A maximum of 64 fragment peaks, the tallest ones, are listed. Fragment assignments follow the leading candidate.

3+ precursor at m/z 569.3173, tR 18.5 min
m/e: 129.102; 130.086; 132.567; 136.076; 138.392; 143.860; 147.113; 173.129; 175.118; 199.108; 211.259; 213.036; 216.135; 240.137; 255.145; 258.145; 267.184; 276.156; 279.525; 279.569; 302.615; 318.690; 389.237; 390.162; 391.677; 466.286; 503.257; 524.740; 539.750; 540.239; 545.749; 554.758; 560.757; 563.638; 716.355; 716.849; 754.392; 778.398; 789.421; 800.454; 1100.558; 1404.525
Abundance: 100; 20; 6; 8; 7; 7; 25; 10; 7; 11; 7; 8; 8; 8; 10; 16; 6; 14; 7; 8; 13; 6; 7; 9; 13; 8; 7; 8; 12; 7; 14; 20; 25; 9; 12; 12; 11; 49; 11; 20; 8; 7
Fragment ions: 129.102 is y1-H2O, 130.086 is y1-NH3, 136.076 is imm Y, 147.113 is y1, 199.108 is b2-NH3, 216.135 is b2, 258.145 is y2-H2O, 276.156 is y2, 389.237 is y3, 563.638 is prec-NH3^3, 778.398 is y6, 789.421 is y13^2, 800.454 is b7
Peptide: KSKVDELKPEYIEK
Certainty: firm
Modifications: none
Chemical formula: C77H128N18O25
Intensity explained: 51%
Bond coverage: 7 of 13
From protein: Uncharacterized protein (ASPBRDRAFT_39823, A0A1L9USF9)
Protein positions: 264-277
Protein's organism: Aspergillus brasiliensis
Observed mass: 1704.930 Da
Residues the ladder does not order: K3-L7, P9-Y11

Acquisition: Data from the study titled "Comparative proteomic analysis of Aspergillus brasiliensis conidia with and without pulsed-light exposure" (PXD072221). The sample derives from Aspergillus brasiliensis CBS 101740. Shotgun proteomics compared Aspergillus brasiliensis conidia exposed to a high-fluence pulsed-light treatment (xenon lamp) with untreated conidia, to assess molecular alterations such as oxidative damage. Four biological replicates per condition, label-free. Conditions of this sample: strain: CBS 101740; material: conidia; treatment: untreated control; dose: 0 J/cm2. For digestion, trypsin was used. Measured on Q Exactive HF.